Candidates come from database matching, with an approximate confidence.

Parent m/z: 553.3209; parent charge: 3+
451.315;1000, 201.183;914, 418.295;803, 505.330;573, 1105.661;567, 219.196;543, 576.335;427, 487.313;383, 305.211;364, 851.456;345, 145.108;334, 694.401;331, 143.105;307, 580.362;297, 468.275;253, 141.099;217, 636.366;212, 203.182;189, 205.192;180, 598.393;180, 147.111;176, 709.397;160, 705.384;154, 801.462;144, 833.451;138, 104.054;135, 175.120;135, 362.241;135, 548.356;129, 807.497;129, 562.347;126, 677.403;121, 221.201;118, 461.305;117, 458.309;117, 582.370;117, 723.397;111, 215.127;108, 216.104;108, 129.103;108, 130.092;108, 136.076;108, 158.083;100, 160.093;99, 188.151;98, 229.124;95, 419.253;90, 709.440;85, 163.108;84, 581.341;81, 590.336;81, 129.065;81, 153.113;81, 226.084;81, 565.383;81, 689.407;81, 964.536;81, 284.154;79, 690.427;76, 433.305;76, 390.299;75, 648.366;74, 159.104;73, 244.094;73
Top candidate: (+304.21)-LSMSQLNEK(+304.21)
Estimated confidence: 99%
PTMs: an iTRAQ 8-plex tag on the N-terminus and an iTRAQ 8-plex tag on K9; Molecular formula: C57[13C]14H124N18[15N]2O22S; Theoretical neutral mass: 1656.9330 Da; Backbone bonds with an ion: 8 of 8; From protein: ATP-dependent RNA helicase A (DHX9, Q08211); Position in protein: 622-630; Species: Homo sapiens; Observed mass: 1656.941 Da; Residues whose order the peaks leave open: none
Ions assigned:
ion	m/z
M immonium	104.054
cleaved tag	305.211
a1+	390.299
b1+	418.295
y1-H2O+	433.305
y1+	451.315
y5++	468.275
b2-H2O+	487.313
b2+	505.330
y2-H2O+	562.347
y2+	580.362
b3+	636.366
y3+	694.401
b4-H2O+	705.384
b4+	723.397
b5-H2O+	833.451
b5+	851.456
b6+	964.536

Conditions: The sample under study is from Homo sapiens. Sample conditions: strain: Calu-3; material: cells. Digestion of the proteins employed trypsin. Acquisition was done on TripleTOF 5600.